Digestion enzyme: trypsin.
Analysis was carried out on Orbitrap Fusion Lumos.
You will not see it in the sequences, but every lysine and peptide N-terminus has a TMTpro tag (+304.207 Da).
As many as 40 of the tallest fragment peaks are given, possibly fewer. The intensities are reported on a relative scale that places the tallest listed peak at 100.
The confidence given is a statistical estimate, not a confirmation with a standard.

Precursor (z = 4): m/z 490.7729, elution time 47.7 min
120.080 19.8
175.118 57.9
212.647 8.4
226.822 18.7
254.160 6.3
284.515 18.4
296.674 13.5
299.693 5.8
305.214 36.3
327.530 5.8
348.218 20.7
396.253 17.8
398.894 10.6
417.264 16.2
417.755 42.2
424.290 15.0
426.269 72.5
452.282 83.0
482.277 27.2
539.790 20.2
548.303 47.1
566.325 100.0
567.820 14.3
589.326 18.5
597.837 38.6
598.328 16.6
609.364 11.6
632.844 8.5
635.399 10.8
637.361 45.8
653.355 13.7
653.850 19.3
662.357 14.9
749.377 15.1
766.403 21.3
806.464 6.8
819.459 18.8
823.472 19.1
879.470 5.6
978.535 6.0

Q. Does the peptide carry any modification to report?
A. The answer is no.

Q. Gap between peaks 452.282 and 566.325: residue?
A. Difference 114.043, in line with asparagine (N) (residue mass 114.043).

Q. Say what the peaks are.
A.
* 175.118 = y1
* 299.693 = y5 2+
* 426.269 = y7 2+
* 284.515 = y7 3+
* 327.530 = y8 3+
* 548.303 = y9 2+
* 597.837 = y10 2+
* 398.894 = y10 3+
* 662.357 = y11 2+
* 452.282 = b1
* 566.325 = b2
* 637.361 = b3
* 766.403 = b4
* 417.755 = y7-NH3 2+
* 482.277 = y8-NH3 2+
* 539.790 = y9-NH3 2+
* 589.326 = y10-NH3 2+
* 653.355 = y11-H2O 2+
* 653.850 = y11-NH3 2+
* 749.377 = b4-NH3
* 424.290 = a1
* 609.364 = a3
* 254.160 = PR internal
* 120.080 = F immonium
* 305.214 = intact tag

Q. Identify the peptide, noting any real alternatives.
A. FNAEVDEPRPGLRR 99%

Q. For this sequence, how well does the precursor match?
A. Error +0.7 ppm vs. calculated m/z 490.7726.

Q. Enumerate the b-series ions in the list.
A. b1, b2, b3 and b4.